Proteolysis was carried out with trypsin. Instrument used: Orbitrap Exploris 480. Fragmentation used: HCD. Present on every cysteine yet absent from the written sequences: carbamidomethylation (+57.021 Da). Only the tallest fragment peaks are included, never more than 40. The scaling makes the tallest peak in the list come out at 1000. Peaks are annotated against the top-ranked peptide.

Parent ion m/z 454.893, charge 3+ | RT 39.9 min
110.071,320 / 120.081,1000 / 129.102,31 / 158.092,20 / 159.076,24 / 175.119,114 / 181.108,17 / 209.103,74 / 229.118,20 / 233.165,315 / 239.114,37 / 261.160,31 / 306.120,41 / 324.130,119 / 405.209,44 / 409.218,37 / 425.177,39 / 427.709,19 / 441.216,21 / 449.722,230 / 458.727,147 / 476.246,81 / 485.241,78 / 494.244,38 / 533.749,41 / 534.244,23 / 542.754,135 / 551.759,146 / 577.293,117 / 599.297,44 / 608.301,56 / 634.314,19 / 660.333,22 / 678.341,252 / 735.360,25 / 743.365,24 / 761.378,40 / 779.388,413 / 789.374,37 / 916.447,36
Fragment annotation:
y1 +R	175.119
y3 +TE	405.209
y4 +A	476.246
y5 +T	577.293
y6 +T	678.341
y7 +T	779.388
y8 +H	916.447
y8(2+)	458.727
y9(2+) +A	494.244
y10(2+) +D	551.759
y11(2+) +I	608.301
b2 +FI	261.160
y1-NH3	158.092
y6-H2O	660.333
y7-H2O	761.378
y8-H2O(2+)	449.722
y9-H2O(2+)	485.241
y10-H2O(2+)	542.754
y11-H2O(2+)	599.297
a2	233.165
int. AH-CO	181.108
int. AH	209.103
int. ID	229.118
int. HT	239.114
int. DAH	324.130
int. DAHT	425.177
imm. H	110.071
imm. F	120.081
Best candidate: FIDAHTTTATER - very high
PTMs: none
Calculated monoisotopic mass: 1361.6575 Da
Explained intensity: 92%
Bonds covered: 10 of 11
Neutral mass: 1361.657 Da
Order not fixed by the main ion series: T10-E11